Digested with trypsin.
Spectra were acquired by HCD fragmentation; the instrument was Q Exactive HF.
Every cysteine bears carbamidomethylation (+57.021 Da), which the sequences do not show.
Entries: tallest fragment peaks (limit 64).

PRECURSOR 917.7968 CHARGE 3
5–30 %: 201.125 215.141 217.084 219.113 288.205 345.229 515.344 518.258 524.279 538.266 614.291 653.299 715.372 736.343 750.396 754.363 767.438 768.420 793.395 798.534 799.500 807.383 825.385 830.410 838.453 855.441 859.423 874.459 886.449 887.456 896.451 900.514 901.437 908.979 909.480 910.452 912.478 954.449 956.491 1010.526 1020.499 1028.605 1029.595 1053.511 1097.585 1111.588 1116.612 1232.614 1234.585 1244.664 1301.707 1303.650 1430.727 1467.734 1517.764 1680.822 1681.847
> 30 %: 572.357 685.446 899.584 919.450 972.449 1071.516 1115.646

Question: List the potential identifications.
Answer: GHTEIDTAFVYSEGQ[+0.9840]SETILGGLGLR
Reliability: 95%
Other possibilities: none close

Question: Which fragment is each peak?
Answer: 215.14 [int(TI)], 217.08 [int(DT)], 219.11 [int(AF)], 288.21 [y(2)], 345.23 [y(3)], 538.27 [b(5)], 572.36 [y(6)], 653.30 [b(6)], 685.45 [y(7)], 736.34 [b(7)-H2O], 750.40 [y(15)-H2O++], 798.53 [y(8)], 807.38 [b(8)-H2O], 825.39 [b(8)], 899.58 [y(9)], 954.45 [b(9)-H2O], 972.45 [b(9)], 1028.61 [y(10)], 1053.51 [b(10)-H2O], 1071.52 [b(10)], 1115.65 [y(11)], 1234.59 [b(11)], 1244.66 [y(12)], 1301.71 [y(13)], 1430.73 [y(14)], 1517.76 [y(15)], 1680.82 [y(16)]

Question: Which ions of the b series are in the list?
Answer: b5, b6, b8, b9, b10 and b11.

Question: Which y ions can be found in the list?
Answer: y2, y3, y6, y7, y8, y9, y10, y11, y12, y13, y14, y15 and y16.

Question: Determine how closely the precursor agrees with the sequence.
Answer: theoretical_mz=917.7872; error=+10.4 ppm.

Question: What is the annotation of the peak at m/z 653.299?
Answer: At m/z 653.299: b(6), corresponding to the first 6 residues (GHTEID), charge 1+.